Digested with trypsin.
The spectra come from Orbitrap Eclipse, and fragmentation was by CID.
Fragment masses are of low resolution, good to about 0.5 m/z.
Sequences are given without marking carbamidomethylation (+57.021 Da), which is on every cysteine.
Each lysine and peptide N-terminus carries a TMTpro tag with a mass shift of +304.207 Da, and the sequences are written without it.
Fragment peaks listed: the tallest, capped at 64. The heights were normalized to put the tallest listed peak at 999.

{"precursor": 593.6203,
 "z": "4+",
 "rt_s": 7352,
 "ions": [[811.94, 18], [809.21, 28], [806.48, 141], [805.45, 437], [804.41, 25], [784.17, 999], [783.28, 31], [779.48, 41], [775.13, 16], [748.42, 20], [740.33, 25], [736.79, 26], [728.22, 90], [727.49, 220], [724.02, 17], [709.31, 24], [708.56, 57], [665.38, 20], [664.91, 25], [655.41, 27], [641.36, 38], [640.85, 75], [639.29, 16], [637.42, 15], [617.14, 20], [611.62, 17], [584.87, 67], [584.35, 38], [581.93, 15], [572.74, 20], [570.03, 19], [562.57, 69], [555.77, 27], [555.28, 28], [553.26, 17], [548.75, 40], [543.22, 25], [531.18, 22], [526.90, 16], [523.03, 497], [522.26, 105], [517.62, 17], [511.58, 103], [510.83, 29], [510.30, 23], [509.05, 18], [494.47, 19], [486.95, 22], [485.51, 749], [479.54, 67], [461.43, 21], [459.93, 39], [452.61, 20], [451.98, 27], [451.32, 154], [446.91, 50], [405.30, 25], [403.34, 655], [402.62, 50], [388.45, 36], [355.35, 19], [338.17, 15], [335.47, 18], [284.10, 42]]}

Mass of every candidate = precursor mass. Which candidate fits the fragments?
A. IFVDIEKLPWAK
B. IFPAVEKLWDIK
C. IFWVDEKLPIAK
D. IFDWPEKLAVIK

Chosen: A (IFVDIEKLPWAK).

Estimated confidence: 0.99
Annotation:
- b8 2+, 784.17
- y4 2+, 403.34
- y4, 805.45
- b7 2+, 727.49
- y1, 451.32
- y4 iso1, 806.48
- y2, 522.26
- b6 2+, 511.58
- b4, 779.48